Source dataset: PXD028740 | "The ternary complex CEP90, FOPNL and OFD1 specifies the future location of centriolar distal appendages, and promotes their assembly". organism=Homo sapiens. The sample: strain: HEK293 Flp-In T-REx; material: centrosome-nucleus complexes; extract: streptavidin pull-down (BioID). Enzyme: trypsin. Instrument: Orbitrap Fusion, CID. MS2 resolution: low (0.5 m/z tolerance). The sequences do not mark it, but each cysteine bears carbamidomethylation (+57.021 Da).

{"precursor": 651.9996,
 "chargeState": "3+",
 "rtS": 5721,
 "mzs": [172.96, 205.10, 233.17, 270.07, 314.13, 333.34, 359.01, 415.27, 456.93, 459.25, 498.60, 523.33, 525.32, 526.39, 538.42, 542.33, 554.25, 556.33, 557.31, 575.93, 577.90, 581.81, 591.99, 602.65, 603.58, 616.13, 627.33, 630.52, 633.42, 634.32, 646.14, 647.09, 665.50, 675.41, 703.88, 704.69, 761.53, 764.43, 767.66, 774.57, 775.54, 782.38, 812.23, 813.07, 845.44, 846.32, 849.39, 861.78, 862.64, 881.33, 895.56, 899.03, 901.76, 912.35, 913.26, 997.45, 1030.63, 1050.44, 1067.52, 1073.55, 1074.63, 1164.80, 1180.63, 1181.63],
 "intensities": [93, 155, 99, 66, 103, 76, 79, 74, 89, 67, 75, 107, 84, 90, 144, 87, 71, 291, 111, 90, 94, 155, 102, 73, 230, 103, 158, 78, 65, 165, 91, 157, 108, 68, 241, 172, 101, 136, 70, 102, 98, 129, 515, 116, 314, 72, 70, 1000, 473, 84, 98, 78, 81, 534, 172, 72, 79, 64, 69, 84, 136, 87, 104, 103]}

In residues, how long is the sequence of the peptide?
The peptide is 18 residues long.

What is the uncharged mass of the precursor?
The value is 1952.977 Da, the product of (m/z − 1.00728) and 3.

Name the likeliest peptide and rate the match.
MTVTDPVHDIAFAPNLGR (confidence 99%)

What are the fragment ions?
- a2, 205.10
- b2, 233.17
- b3-18 or y6^2+, 314.13
- b4-18, 415.27
- y4, 459.25
- b9^2+, 498.60
- y5, 556.33
- y5 13C, 557.31
- b11-18^2+, 581.81
- y6, 627.33
- parent-18^3+, 646.14
- y13^2+, 703.88
- y14^2+, 761.53
- y7, 774.57
- y15^2+, 812.23
- y8, 845.44
- y8 13C, 846.32
- y16^2+ or b16^2+, 861.78
- b8, 881.33
- y17^2+, 912.35
- y10, 1073.55
- b11, 1180.63

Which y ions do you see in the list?
y4, y5, y6, y7, y8, y10, y13, y14, y15 and y17.